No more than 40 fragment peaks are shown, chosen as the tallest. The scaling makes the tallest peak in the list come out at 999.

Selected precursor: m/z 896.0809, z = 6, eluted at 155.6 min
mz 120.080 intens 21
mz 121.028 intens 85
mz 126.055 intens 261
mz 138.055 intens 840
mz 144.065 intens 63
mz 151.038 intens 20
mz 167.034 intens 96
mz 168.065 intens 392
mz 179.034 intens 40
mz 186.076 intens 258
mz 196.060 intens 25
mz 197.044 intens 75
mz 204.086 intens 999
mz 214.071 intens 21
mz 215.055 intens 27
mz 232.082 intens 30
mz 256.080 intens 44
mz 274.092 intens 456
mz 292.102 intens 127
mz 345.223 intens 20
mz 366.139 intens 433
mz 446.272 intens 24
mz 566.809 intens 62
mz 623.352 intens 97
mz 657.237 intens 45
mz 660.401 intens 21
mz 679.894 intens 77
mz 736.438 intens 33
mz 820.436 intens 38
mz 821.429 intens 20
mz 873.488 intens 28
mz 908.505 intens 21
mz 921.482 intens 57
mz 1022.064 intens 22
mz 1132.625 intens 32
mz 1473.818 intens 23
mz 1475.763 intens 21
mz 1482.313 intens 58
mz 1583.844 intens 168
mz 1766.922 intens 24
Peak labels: 138.055 HexNAc fragment oxonium, 144.065 HexNAc fragment oxonium, 168.065 HexNAc-2H2O oxonium, 186.076 HexNAc-H2O oxonium, 204.086 HexNAc oxonium, 274.092 NeuAc-H2O oxonium, 292.102 NeuAc oxonium, 345.223 y3, 366.139 HexHexNAc oxonium, 446.272 y4, 566.809 b10 2+, 623.352 b11 2+, 657.237 HexHexNAcNeuAc oxonium, 660.401 y6, 679.894 b12 2+, 736.438 b13 2+, 820.436 y7, 908.505 b17 2+, 921.482 y8, 1022.064 b19 2+, 1482.313 Y0 2+, 1583.844 Y1 2+
Best match: LSLHRPALEDLLLGSEAN[Glycan:HexNAc5Hex5NeuAc2]LTC[Carbamidomethyl]TLTGLR
Chance of being right: 90%
Theoretical neutral mass: 5370.4428 Da
Matched intensity: 83%
Backbone bonds with an ion: 10 of 26
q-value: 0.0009
Order not shown by the fragments: L1-D10, G14-A17, N18-L19, T22-L23, G25-R27

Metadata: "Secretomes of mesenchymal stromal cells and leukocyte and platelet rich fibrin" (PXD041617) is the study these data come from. Organism: Homo sapiens. Sample conditions: material: L-PRF conditioned medium; extract: conditioned medium, 3 kDa ultrafiltration. enzyme=trypsin. Fragmentation: HCD; instrument: LTQ Orbitrap Elite.